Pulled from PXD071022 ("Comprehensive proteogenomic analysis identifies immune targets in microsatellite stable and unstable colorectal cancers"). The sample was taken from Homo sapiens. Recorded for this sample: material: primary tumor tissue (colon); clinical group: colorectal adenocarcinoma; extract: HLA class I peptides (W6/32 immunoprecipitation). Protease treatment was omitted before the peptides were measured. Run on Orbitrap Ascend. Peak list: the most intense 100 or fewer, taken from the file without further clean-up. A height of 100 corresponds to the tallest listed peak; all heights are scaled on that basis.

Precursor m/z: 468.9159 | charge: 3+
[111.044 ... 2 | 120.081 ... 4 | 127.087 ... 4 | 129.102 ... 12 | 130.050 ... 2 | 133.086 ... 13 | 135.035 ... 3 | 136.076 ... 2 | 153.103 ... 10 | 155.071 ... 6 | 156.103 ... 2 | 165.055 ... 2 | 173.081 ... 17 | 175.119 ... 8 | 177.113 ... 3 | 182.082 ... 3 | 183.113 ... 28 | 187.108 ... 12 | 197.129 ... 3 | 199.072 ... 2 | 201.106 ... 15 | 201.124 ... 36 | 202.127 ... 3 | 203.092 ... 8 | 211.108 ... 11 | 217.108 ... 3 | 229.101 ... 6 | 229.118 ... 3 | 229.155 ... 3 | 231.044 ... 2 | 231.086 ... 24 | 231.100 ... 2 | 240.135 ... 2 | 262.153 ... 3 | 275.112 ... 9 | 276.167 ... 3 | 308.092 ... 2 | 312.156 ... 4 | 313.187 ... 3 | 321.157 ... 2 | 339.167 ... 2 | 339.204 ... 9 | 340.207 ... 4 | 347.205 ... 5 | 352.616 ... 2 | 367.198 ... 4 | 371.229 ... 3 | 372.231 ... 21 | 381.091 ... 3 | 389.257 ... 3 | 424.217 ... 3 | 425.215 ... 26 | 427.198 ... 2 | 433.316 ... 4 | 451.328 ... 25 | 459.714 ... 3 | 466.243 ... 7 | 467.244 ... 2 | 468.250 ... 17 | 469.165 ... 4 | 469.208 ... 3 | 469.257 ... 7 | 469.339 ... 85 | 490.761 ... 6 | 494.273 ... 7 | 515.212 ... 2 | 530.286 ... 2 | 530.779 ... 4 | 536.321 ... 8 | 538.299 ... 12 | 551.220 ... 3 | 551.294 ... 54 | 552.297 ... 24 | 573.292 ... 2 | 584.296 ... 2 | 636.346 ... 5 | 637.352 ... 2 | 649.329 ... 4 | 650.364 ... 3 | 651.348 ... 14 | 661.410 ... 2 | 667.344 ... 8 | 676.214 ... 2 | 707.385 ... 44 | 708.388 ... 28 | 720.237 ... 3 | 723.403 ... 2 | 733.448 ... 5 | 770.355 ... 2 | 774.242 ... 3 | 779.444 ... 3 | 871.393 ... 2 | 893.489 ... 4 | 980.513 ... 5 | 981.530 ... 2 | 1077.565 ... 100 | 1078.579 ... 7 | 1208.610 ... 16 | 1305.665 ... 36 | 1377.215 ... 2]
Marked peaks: Imm-Y 136.076; y1 175.119; b2 197.129; b4 425.215; y8^2+ 490.761; y9-H2O^2+ 530.286; y9-NH3^2+ 530.779; y4 536.321; y5 651.348; y6 779.444; y7 893.489; y8 980.513; y9 1077.565; y10 1208.610; y11 1305.665
Peptide candidates:
  VPMPSNKDYVVR, probability 99%
Precursor mass error: +2.0 ppm
Backbone bonds with an ion: 9 of 11
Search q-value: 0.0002
Taxon: Homo sapiens
Measured neutral mass: 1403.726 Da
Residues the ladder does not order: Y9-V11